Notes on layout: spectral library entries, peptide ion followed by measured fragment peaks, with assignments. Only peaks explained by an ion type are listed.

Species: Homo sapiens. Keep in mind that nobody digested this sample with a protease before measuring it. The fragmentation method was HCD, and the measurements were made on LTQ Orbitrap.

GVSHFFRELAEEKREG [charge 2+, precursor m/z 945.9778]
110.071  35.4 <immonium H>
120.080  10.8 <immonium F>
129.102  55.4 <a2>
225.097  11.2 <int(SH)>
353.191  13.3 <a4>
361.181  13.2 <y3>
381.187  17.0 <b4>
489.276  74.1 <y4>
500.261  15.6 <a5>
528.255  12.5 <b5>
618.315  25.6 <y5>
747.364  10.0 <y6>
818.396  13.9 <y7>
835.425  15.1 <b14-NH3++>
843.935  18.1 <b14++>
867.927  8.1 <y14++>
908.959  16.2 <y15-NH3++>
931.476  29.9 <y8>
936.967  30.4 <precursor-H2O++>
937.460  100.0 <precursor-NH3++>
1042.515  8.5 <y9-H2O>
1060.524  15.7 <y9>
1144.580  10.9 <b10>
1199.592  10.8 <y10-NH3>
1245.632  9.5 <a11>
1273.618  28.6 <b11>
1346.667  30.7 <y11-NH3>
1374.672  21.0 <a12>
1402.674  48.7 <b12>
1493.729  20.2 <y12-NH3>
1530.760  8.0 <b13>
1531.773  10.0 <b13 M+1>
Est. probability: 0.99

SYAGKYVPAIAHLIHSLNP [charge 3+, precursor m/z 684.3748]
110.071  61.6 <immonium H>
116.070  91.3 <y1>
136.075  20.7 <immonium Y>
212.102  15.1 <y2-H2O>
213.086  26.6 <y2-NH3>
223.107  100.0 <a2>
230.113  22.6 <y2>
251.102  48.3 <b2>
257.160  18.1 <int(AGK)>
322.139  15.0 <b3>
420.224  14.7 <int(YAGK)>
448.254  13.3 <int(GKYV)>
452.224  14.3 <int(HSLN)>
507.255  13.4 <b5>
603.360  18.9 <int(PAIAHL)>
629.831  28.4 <b12++>
652.308  10.5 <b6-H2O>
670.318  30.3 <b6>
686.372  24.7 <b13++>
742.915  22.6 <b14++>
743.416  23.8 <b14++ M+1>
769.386  44.1 <b7>
811.444  11.6 <b15++>
811.945  12.9 <b15++ M+1>
845.955  14.8 <b16-H2O++>
937.475  31.1 <b9>
1121.595  20.9 <b11>
1167.660  25.8 <y11-H2O>
1168.656  26.5 <y11-H2O M+1>
Est. probability: 0.99

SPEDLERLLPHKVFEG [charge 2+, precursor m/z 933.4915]
110.071  15.1 <immonium H>
112.086  4.2 <immonium R-NH3>
120.080  19.5 <immonium F>
157.096  6.1 <a2>
185.091  4.8 <b2>
207.123  8.3 <int(PH-CO)>
227.102  4.7 <int(PE)>
235.118  26.6 <int(PH)>
266.160  11.0 <int(HK)>
277.117  6.8 <int(FE)>
296.123  4.1 <b3-H2O>
314.134  4.4 <b3>
363.212  23.1 <int(PHK)>
429.159  6.9 <b4>
462.280  13.7 <int(PHKV)>
527.282  4.5 <b9++>
575.804  5.8 <b10++>
579.313  15.8 <y5>
609.347  4.1 <int(PHKVF)>
644.338  9.9 <b11++>
671.285  4.1 <b6>
708.383  61.1 <b12++>
738.391  8.6 <int(PHKVFE)>
748.913  26.5 <b13-H2O++>
749.413  29.0 <b13-H2O++ M+1>
757.917  40.9 <b13++>
758.419  43.5 <b13++ M+1>
813.423  19.9 <y7>
827.391  13.2 <b7>
831.446  14.7 <b14++>
912.474  7.7 <a8>
940.469  18.0 <b8>
1025.560  30.6 <a9>
1053.554  100.0 <b9>
1259.673  11.5 <a11>
1287.663  34.6 <b11>
1415.765  4.7 <b12>
Est. probability: 0.98

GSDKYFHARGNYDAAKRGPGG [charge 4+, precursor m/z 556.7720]
110.071  38.0 <immonium H>
136.075  45.5 <immonium Y>
145.060  14.5 <b2>
244.128  22.2 <int(DK)>
286.167  16.9 <y6++>
321.686  35.6 <y7++>
357.205  100.0 <y8++>
443.233  34.7 <y5>
504.557  29.8 <b13+++>
504.892  30.3 <b13+++ M+1>
509.589  38.3 <y15+++>
542.513  18.1 <y20++++>
552.269  44.9 <precursor-H2O++++>
552.518  48.4 <precursor-NH3++++>
558.611  45.3 <y16+++>
571.330  68.1 <y6>
612.966  86.4 <y17+++>
617.289  15.2 <b11++>
642.367  53.3 <y7>
655.665  26.5 <y18+++>
695.350  32.9 <y14++>
713.406  50.1 <y8>
756.334  52.0 <b13++>
763.881  44.7 <y15++>
828.428  16.6 <y9>
837.413  28.4 <y16++>
918.946  25.3 <y17++>
Est. probability: 0.99

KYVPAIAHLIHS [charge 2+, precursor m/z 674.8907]
110.071  84.3 <immonium H>
136.075  65.8 <immonium Y>
141.102  6.9 <int(PA-CO)>
169.097  10.9 <int(PA)>
223.154  7.5 <int(HL-CO)>
225.097  21.0 <y2-H2O>
235.143  14.3 <int(YV-CO)>
243.108  43.8 <y2>
251.149  20.7 <int(HL)>
263.138  6.6 <int(YV)>
264.169  6.9 <a2>
274.154  12.9 <b2-H2O>
275.138  9.7 <b2-NH3>
282.180  9.1 <int(PAI)>
292.164  17.4 <b2>
322.186  15.0 <int(IAH)>
353.217  9.1 <int(PAIA)>
356.194  14.9 <y3>
363.238  19.2 <a3>
364.233  8.8 <int(HLI)>
373.222  44.5 <b3-H2O>
374.202  6.2 <b3-NH3>
391.232  50.9 <b3>
435.270  14.7 <int(IAHL)>
479.775  15.4 <y9++>
490.276  32.1 <int(PAIAH)>
603.360  64.1 <int(PAIAHL)>
606.334  15.5 <y5>
677.372  15.9 <y6>
790.457  6.7 <y7>
861.497  7.6 <y8>
880.504  9.0 <b8>
940.533  9.5 <y9-H2O>
958.544  100.0 <y9>
993.588  9.7 <b9>
1057.615  14.0 <y10>
1106.670  16.9 <b10>
Est. probability: 0.99